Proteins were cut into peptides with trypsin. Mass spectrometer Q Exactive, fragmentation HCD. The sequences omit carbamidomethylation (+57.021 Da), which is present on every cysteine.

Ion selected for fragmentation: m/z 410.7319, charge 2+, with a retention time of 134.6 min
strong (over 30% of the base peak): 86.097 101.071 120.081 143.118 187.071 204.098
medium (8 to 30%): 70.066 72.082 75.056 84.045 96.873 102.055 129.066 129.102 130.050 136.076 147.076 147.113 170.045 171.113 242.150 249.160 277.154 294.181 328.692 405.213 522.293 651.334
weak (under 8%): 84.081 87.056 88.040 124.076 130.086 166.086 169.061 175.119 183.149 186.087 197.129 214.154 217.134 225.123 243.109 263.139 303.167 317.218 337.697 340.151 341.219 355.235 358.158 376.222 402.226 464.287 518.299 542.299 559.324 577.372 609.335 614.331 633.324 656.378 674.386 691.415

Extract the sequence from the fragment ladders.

Precursor (2+) at m/z 410.7319: neutral mass 819.449 Da.

The y-ion series, read from the C-terminus, with a start of 19.018 (water plus a proton):
y1 147.076: +128.058 = Q
y2 204.098: +57.022 = G
y3 303.167: +99.069 = V
Last y ion to whole peptide (MH+): 517.29 = a gap, left open

b ions read from the N-terminal end; the starting point is a proton (1.007):
b2 277.154: +276.147 = a gap, perhaps L/I + Y
b3 405.213: +128.059 = Q
b4 518.299: +113.086 = L/I
b ion 674.386: +156.087 = a gap, perhaps R, or G + V
The last b ion falls 128.06 short of MH+ minus water, which corresponds to Q

These steps get as far as [gap 276.147]QLVGQ, leaving the gaps open. L stands for leucine or isoleucine, which have the same mass.

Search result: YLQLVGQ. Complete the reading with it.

The gap of 276.147 is YL, calculated 276.147.
Whole peptide: calculated 819.449 Da, measured 819.449.

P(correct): 0.99
Assignments: imm(V) at 72.082, imm(Q-NH3) at 84.045, imm(L/I) at 86.097, imm(Q) at 101.071, y1-H2O at 129.066, y1-NH3 at 130.050, imm(Y) at 136.076, y1 at 147.076, y2-H2O at 186.087, y2-NH3 at 187.071, y2 at 204.098, a2 at 249.160, b2 at 277.154, y3 at 303.167, internal QLV at 341.219, internal LQL at 355.235, b3 at 405.213, b4 at 518.299, b6-H2O at 656.378, b6 at 674.386